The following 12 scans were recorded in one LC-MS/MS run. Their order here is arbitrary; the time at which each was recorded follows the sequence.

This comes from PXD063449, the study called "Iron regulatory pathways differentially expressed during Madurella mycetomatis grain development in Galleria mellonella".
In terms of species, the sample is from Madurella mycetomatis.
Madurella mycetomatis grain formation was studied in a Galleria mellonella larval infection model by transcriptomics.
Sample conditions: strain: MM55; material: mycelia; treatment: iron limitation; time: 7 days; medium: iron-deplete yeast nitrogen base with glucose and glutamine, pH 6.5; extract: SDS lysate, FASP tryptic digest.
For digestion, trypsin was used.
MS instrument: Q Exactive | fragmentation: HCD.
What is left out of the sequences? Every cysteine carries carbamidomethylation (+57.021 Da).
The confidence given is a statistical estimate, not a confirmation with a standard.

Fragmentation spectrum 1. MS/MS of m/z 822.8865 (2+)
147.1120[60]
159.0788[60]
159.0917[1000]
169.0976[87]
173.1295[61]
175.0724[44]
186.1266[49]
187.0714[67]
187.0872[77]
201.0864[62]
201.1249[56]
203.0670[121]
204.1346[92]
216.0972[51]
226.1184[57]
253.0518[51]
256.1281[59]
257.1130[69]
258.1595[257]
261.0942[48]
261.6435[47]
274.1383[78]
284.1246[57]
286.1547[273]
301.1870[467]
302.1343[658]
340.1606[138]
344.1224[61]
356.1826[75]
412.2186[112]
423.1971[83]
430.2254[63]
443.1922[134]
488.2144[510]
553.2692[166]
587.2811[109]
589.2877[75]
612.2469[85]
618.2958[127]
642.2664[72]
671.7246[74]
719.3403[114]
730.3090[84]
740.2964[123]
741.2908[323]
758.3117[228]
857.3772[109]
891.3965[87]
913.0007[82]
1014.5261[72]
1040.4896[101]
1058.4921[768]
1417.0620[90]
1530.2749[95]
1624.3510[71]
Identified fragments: [(147.11, "y1"), (204.13, "y2"), (301.19, "y3"), (430.23, "y4"), (618.30, "y6"), (719.34, "y7"), (1058.49, "y11"), (203.07, "b2"), (302.13, "b3"), (488.21, "b4"), (587.28, "b5"), (412.22, "y4-H2O"), (1040.49, "y11-H2O"), (284.12, "b3-H2O"), (175.07, "a2"), (274.14, "a3"), (169.10, "internal PA"), (216.10, "internal NT"), (226.12, "internal PAG"), (258.16, "internal VW-CO"), (286.15, "internal VW"), (340.16, "internal PAGN"), (159.09, "Imm-W")]
Best hit: SDVWVPAGNTGMEPGK
Chance of being right: 99%
Recorded at 43.8 min

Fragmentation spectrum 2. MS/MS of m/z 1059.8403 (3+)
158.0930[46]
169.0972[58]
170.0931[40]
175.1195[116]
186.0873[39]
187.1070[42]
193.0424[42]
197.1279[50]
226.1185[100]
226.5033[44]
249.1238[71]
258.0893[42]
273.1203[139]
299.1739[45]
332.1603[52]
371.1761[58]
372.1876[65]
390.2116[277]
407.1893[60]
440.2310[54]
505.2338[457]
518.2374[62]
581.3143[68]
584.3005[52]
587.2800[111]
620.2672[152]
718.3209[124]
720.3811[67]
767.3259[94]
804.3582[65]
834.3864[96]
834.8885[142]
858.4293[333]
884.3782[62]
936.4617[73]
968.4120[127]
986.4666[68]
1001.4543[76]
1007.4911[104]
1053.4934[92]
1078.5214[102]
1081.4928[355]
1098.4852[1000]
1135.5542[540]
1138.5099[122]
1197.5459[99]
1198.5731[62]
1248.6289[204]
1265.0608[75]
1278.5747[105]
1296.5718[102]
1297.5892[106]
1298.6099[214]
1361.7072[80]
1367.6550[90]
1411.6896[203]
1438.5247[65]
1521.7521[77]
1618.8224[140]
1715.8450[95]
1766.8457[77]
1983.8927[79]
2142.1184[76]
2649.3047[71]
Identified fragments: [(175.12, "y1"), (390.21, "y3"), (505.23, "y4"), (620.27, "y5"), (767.33, "y6"), (1098.49, "y9"), (1197.55, "y10"), (1298.61, "y11"), (1411.69, "y12"), (518.24, "b4"), (718.32, "b6"), (968.41, "b8"), (1081.49, "b9"), (1138.51, "b10"), (1296.57, "b12"), (834.39, "b16^2"), (1766.85, "b17"), (158.09, "y1-NH3"), (1278.57, "b12-H2O"), (169.10, "internal PA"), (186.09, "internal NA"), (187.11, "internal VS"), (197.13, "internal VP"), (273.12, "internal SNA"), (332.16, "internal PAY"), (372.19, "internal VSNA"), (834.89, "b16^2 isotope")]
Best hit: MRETAESYLGGTVSNAVITVPAYFN[Deamidated]DSQR
Chance of being right: 99%
Recorded at 72.0 min

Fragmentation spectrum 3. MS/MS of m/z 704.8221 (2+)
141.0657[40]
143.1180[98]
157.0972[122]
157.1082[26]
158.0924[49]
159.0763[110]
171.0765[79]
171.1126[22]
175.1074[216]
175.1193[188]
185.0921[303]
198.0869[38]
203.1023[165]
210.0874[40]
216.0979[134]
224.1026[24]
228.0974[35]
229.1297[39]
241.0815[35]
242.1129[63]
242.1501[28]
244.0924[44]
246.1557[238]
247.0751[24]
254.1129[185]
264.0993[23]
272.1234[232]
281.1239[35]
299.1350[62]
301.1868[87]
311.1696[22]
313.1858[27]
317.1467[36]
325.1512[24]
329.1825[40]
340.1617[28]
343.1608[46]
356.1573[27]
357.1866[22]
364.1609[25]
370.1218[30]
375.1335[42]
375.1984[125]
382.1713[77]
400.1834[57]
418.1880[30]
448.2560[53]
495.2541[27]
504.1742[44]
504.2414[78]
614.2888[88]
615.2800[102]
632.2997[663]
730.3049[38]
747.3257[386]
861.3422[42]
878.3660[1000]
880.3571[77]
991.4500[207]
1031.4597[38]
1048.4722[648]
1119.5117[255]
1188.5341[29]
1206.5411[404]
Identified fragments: [(175.12, "y1"), (246.16, "y2"), (375.20, "y3"), (504.24, "y4"), (632.30, "y5"), (747.33, "y6"), (878.37, "y7"), (991.45, "y8"), (1048.47, "y9"), (1119.51, "y10"), (1206.54, "y11"), (203.10, "b2"), (157.11, "y1-H2O"), (158.09, "y1-NH3"), (229.13, "y2-NH3"), (357.19, "y3-H2O"), (614.29, "y5-H2O"), (730.30, "y6-NH3"), (861.34, "y7-NH3"), (1188.53, "y11-H2O"), (185.09, "b2-H2O"), (272.12, "b3-H2O"), (343.16, "b4-H2O"), (400.18, "b5-H2O"), (175.11, "a2"), (141.07, "internal SA-H2O"), (143.12, "internal GI-CO"), (159.08, "internal SA"), (171.11, "internal GI"), (198.09, "internal SAG-H2O"), (216.10, "internal SAG"), (242.15, "internal AGI"), (244.09, "internal DQ"), (247.08, "internal MD"), (317.15, "internal TSAG"), (329.18, "internal SAGI"), (375.13, "internal MDQ"), (504.17, "internal MDQE")]
Best hit: TTSAGIMDQEEAR
Chance of being right: 99%
Recorded at 23.3 min

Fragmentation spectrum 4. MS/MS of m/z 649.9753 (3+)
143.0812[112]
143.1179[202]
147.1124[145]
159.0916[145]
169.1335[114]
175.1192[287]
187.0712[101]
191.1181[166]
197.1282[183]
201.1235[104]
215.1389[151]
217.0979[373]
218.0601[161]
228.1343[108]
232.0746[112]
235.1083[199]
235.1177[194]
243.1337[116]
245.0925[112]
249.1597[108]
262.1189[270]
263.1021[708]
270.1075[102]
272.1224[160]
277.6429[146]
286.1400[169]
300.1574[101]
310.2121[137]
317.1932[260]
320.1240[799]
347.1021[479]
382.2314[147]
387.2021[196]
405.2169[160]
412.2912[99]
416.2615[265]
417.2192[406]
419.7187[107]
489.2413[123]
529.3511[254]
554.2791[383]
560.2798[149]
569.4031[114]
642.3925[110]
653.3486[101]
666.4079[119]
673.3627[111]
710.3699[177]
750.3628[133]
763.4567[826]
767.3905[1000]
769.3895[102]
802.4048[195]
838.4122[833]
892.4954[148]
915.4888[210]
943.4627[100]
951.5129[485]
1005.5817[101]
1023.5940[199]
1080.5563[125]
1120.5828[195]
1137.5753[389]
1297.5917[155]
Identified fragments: [(175.12, "y1"), (417.22, "y4"), (554.28, "y5"), (277.64, "y5^2"), (653.35, "y6"), (710.37, "y7"), (767.39, "y8"), (419.72, "y9^2"), (951.51, "y10"), (1080.56, "y11"), (1137.58, "y12"), (263.10, "b2"), (320.12, "b3"), (750.36, "y8-NH3"), (560.28, "y12-H2O^2"), (245.09, "b2-H2O"), (235.11, "a2"), (187.07, "internal GE"), (215.14, "internal EL-CO"), (218.06, "internal CG"), (232.07, "internal AC"), (243.13, "internal EL"), (286.14, "internal DGL"), (300.16, "internal GEL"), (347.10, "internal CGE")]
Best hit: FDGLFACGELAGGVHGANR
Chance of being right: 99%
Recorded at 49.9 min

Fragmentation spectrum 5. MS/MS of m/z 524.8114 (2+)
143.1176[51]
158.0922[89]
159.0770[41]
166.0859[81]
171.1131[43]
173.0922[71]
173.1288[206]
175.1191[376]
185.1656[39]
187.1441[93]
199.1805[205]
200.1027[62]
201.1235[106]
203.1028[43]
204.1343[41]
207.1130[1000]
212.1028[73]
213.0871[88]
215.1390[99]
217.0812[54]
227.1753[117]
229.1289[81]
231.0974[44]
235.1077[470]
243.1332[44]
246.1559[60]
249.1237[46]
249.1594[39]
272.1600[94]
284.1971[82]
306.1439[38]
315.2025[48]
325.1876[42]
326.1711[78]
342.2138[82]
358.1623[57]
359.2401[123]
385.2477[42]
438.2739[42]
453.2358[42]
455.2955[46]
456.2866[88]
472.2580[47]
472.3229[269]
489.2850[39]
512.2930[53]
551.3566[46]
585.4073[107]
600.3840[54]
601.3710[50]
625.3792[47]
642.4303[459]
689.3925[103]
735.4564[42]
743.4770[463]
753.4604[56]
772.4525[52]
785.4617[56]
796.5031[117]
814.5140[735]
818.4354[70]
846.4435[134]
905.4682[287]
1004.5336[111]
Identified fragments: [(175.12, "y1"), (246.16, "y2"), (359.24, "y3"), (472.32, "y4"), (585.41, "y5"), (642.43, "y6"), (743.48, "y7"), (814.51, "y8"), (235.11, "b2"), (306.14, "b3"), (158.09, "y1-NH3"), (229.13, "y2-NH3"), (342.21, "y3-NH3"), (455.30, "y4-NH3"), (796.50, "y8-H2O"), (785.46, "b8-H2O"), (207.11, "a2"), (143.12, "internal GL-CO"), (159.08, "internal TG"), (171.11, "internal GL"), (173.09, "internal AT"), (199.18, "internal LL-CO"), (227.18, "internal LL"), (272.16, "internal TGL"), (284.20, "internal GLL")]
Best hit: AYATGLLLAR
Chance of being right: 99%
Recorded at 45.1 min

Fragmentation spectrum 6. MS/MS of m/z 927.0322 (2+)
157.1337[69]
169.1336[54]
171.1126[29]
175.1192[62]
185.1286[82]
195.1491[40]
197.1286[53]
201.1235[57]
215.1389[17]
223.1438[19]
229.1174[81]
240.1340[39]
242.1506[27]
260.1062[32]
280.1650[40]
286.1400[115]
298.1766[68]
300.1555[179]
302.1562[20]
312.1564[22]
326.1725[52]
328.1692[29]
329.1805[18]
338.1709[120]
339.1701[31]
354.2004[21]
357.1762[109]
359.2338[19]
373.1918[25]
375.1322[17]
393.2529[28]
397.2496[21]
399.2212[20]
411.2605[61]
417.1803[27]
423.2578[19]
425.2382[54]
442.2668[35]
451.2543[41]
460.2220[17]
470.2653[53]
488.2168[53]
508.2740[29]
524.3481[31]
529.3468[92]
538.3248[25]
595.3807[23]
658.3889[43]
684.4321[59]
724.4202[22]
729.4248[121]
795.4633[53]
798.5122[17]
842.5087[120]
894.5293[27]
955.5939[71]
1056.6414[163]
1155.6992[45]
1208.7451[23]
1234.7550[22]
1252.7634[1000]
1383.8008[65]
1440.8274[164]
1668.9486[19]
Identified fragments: [(175.12, "y1"), (529.35, "y5"), (658.39, "y6"), (729.42, "y7"), (842.51, "y8"), (955.59, "y9"), (1056.64, "y10"), (1155.70, "y11"), (1252.76, "y12"), (1383.80, "y13"), (1440.83, "y14"), (1668.95, "y16"), (185.13, "b2"), (300.16, "b3"), (470.27, "b5"), (1234.76, "y12-H2O"), (157.13, "a2"), (442.27, "a5"), (169.13, "internal PV-CO"), (171.11, "internal LG"), (197.13, "internal PV"), (201.12, "internal VT"), (215.14, "internal TL"), (229.12, "internal LD"), (280.17, "internal PVT-H2O"), (286.14, "internal DLG"), (298.18, "internal PVT"), (302.16, "internal LGM"), (328.17, "internal MPV"), (399.22, "internal LDLG"), (411.26, "internal PVTL"), (417.18, "internal DLGM"), (524.35, "internal PVTLI"), (595.38, "internal PVTLIA")]
Best hit: ALDLGMPVTLIAEAVLAR
Chance of being right: 99%
Recorded at 110.7 min

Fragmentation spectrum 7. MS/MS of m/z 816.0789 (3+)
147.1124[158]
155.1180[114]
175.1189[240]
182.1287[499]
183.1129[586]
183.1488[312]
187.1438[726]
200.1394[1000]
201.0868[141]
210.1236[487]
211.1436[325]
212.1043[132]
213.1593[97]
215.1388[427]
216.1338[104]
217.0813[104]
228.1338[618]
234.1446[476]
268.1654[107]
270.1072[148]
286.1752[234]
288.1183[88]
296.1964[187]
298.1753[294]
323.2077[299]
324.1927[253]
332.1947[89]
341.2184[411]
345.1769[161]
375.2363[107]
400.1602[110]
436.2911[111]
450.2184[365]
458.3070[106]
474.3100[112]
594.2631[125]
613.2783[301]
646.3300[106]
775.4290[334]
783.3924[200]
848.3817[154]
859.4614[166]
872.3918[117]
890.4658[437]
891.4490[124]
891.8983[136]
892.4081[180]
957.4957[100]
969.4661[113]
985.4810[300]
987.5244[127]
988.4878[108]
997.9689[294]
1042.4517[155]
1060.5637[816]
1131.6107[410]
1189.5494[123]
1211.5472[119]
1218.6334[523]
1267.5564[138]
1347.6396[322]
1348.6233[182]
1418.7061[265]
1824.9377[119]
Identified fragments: [(147.11, "y1"), (234.14, "y2"), (450.22, "y4"), (613.28, "y5"), (783.39, "y7"), (848.38, "y16^2"), (891.90, "y17^2"), (228.13, "b2"), (341.22, "b3"), (216.13, "y2-H2O"), (345.18, "y3-H2O"), (210.12, "b2-H2O"), (323.21, "b3-H2O"), (324.19, "b3-NH3"), (436.29, "b4-H2O"), (200.14, "a2"), (298.18, "internal PLS"), (646.33, "internal PLSPNH")]
Best hit: QVILPLSPNHGTFGSDGLYSESK
Chance of being right: 99%
Recorded at 55.9 min

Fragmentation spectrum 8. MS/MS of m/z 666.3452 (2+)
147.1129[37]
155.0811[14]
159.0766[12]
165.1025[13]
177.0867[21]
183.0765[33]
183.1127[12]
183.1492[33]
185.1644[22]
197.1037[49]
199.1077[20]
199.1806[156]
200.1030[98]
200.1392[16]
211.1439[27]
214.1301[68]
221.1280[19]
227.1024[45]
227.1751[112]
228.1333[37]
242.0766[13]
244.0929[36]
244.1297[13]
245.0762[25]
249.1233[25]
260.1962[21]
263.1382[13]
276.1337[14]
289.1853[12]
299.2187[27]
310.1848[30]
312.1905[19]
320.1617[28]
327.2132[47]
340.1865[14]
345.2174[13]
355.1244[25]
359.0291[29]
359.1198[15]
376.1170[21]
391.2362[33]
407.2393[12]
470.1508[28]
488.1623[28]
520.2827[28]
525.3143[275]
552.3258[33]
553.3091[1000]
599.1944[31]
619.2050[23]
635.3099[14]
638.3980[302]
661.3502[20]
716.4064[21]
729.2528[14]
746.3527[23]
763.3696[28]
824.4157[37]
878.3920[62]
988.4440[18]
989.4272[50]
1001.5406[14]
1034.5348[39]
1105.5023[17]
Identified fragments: [(147.11, "y1"), (260.20, "y2"), (391.24, "y3"), (520.28, "y4"), (635.31, "y5"), (763.37, "y6"), (878.39, "y7"), (1105.50, "y9"), (227.18, "b2"), (988.44, "y8-H2O"), (989.43, "y8-NH3"), (199.18, "a2")]
Best hit: LLVQN[Deamidated]QDEMIK
Chance of being right: 98%
Recorded at 41.2 min

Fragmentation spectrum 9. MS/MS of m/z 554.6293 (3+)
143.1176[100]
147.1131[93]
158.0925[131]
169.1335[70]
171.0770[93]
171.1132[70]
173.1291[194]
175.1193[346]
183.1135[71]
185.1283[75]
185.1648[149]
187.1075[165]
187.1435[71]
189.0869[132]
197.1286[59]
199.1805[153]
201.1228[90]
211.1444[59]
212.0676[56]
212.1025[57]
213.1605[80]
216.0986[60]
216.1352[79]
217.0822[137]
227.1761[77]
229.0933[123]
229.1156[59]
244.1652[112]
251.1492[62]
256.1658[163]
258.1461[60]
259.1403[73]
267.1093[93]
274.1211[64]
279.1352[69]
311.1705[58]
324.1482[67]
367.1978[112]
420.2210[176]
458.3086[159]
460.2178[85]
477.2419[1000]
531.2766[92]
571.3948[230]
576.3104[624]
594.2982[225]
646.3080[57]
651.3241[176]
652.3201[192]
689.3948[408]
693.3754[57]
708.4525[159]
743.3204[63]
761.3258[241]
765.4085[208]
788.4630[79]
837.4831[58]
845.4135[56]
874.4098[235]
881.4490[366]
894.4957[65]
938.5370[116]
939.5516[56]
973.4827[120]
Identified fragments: [(175.12, "y1"), (420.22, "y4"), (477.24, "y5"), (576.31, "y6"), (689.39, "y7"), (788.46, "y8"), (216.14, "b2"), (531.28, "b5"), (646.31, "b6"), (761.33, "b7"), (874.41, "b8"), (973.48, "b9"), (158.09, "y1-NH3"), (259.14, "y2-NH3"), (460.22, "y5-NH3"), (743.32, "b7-H2O"), (171.08, "internal ST-H2O"), (185.16, "internal IV-CO"), (189.09, "internal ST"), (213.16, "internal IV"), (217.08, "internal SE")]
Best hit: SKSEVDDIVLVGGSTR
Chance of being right: 99%
Recorded at 35.1 min

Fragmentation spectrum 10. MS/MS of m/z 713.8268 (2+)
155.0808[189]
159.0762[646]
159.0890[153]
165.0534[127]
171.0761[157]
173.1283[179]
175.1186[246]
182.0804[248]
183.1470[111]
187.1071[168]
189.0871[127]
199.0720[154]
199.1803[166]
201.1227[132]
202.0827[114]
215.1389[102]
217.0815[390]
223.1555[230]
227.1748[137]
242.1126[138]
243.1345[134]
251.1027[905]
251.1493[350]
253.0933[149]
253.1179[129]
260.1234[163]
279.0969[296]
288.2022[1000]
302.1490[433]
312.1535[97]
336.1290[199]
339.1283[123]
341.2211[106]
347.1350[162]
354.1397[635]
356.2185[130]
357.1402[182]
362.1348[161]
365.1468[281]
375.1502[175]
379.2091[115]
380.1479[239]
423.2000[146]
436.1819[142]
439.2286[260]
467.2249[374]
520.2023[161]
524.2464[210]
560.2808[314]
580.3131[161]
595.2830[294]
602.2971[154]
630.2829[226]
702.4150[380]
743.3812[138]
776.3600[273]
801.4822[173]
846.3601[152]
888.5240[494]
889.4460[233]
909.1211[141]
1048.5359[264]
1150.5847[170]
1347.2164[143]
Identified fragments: [(182.08, "y1"), (253.12, "y2"), (560.28, "y5"), (776.36, "y7"), (889.45, "y8"), (159.08, "b2"), (260.12, "b3"), (375.15, "b4"), (242.11, "b3-H2O"), (357.14, "b4-H2O"), (520.20, "b5-H2O")]
Best hit: SATDYITDHLGAY
Chance of being right: 99%
Recorded at 57.1 min

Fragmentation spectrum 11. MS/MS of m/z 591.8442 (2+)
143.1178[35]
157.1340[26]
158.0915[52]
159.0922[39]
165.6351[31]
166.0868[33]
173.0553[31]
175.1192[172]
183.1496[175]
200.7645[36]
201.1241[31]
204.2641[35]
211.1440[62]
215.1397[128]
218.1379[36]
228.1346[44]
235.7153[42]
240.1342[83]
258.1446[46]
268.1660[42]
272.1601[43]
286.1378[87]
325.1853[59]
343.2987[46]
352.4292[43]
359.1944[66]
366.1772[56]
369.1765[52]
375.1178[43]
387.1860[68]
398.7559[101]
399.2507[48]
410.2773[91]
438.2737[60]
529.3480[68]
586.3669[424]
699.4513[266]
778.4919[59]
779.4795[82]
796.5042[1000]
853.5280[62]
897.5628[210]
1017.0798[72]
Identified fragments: [(175.12, "y1"), (529.35, "y5"), (586.37, "y6"), (699.45, "y7"), (796.50, "y8"), (398.76, "y8^2"), (897.56, "y9"), (173.06, "b2"), (286.14, "b3"), (387.19, "b4"), (158.09, "y1-NH3"), (779.48, "y8-NH3"), (369.18, "b4-H2O"), (258.14, "a3"), (359.19, "a4"), (183.15, "internal PL-CO"), (211.14, "internal PL"), (215.14, "internal IT"), (228.13, "internal LGG"), (268.17, "internal PLG"), (272.16, "internal GIT"), (325.19, "internal PLGG"), (438.27, "internal PLGGL")]
Best hit: N[Deamidated]GITPLGGLLAR
Chance of being right: 98%
Recorded at 75.0 min

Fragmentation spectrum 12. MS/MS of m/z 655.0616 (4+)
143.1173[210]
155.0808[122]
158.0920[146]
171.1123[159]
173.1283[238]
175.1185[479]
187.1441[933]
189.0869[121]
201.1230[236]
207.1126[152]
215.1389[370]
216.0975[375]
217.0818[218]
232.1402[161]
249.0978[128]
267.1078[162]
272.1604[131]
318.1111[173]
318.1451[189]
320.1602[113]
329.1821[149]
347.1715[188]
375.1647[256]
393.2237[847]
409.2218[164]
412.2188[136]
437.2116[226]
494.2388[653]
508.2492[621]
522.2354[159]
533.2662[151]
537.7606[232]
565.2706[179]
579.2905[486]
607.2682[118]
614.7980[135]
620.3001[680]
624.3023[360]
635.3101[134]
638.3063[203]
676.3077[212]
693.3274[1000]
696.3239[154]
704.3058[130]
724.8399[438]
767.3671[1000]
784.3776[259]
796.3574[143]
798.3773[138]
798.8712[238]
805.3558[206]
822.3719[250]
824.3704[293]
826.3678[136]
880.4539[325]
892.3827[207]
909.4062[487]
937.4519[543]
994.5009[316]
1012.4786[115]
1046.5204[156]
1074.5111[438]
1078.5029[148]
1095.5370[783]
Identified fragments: [(175.12, "y1"), (393.22, "y3"), (508.25, "y4"), (579.29, "y5"), (822.37, "y7"), (909.41, "y8"), (171.11, "b2"), (437.21, "b4"), (494.24, "b5"), (565.27, "b6"), (693.33, "b7"), (347.17, "b7^2"), (824.37, "b8"), (937.45, "b9"), (1074.51, "b10"), (537.76, "b10^2"), (614.80, "b12^2"), (696.32, "b13^2"), (724.84, "b14^2"), (798.38, "b15^2"), (158.09, "y1-NH3"), (805.36, "y7-NH3"), (892.38, "y8-NH3"), (676.31, "b7-NH3"), (143.12, "a2"), (272.16, "a3"), (409.22, "a4"), (1046.52, "a10"), (155.08, "internal PG"), (173.13, "internal LS-CO"), (189.09, "internal SE-CO"), (201.12, "internal LS"), (217.08, "internal SE"), (249.10, "internal EH-H2O"), (267.11, "internal EH"), (318.15, "internal PGY"), (375.16, "internal PGYG"), (522.24, "internal PGYGF")]
Best hit: AVEHGAQMIHPGYGFLSENADFAR
Chance of being right: 99%
Recorded at 48.1 min